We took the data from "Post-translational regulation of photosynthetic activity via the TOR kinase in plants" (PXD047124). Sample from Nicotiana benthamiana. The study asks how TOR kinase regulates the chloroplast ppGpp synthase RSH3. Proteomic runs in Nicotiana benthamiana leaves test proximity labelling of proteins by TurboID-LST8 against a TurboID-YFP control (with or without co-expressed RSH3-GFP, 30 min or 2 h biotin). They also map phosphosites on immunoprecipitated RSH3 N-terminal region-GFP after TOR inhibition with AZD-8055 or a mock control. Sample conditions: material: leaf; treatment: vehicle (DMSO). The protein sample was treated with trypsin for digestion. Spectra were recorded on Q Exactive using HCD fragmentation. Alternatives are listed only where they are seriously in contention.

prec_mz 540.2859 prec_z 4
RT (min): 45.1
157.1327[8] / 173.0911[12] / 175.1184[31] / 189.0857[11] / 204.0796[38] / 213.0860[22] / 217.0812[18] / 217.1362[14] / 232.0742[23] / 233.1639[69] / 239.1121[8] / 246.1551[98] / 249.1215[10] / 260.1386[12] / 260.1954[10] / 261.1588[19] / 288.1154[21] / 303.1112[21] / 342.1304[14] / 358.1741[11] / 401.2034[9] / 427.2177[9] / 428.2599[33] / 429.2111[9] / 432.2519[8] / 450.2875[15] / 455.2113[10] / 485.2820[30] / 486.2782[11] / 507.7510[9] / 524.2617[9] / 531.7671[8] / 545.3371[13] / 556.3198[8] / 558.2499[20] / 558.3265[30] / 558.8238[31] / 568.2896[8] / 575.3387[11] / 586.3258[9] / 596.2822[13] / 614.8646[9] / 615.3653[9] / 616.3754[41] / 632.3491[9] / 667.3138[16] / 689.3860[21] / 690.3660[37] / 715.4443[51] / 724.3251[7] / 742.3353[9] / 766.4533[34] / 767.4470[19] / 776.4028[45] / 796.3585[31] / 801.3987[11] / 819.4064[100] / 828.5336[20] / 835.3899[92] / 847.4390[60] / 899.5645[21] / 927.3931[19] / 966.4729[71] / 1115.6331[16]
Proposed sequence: SHPPYAEM[+15.9949]ISEAIVALKER picked at isotope +1
ID confidence: highly likely, 85%
Theoretical neutral mass: 2156.0936 Da | Share of listed intensity explained: 19% | Bond coverage: 9 of 18
Peak assignments:
- 175.1184: y1
- 432.2519: y3
- 450.2875: y8^2+
- 545.3371: y4
- 558.3265: y10^2+
- 558.8238: y10^2+ isotope
- 614.8646: y11^2+
- 615.3653: y11^2+ isotope
- 616.3754: y5
- 715.4443: y6
- 828.5336: y7
- 899.5645: y8
- 1115.6331: y10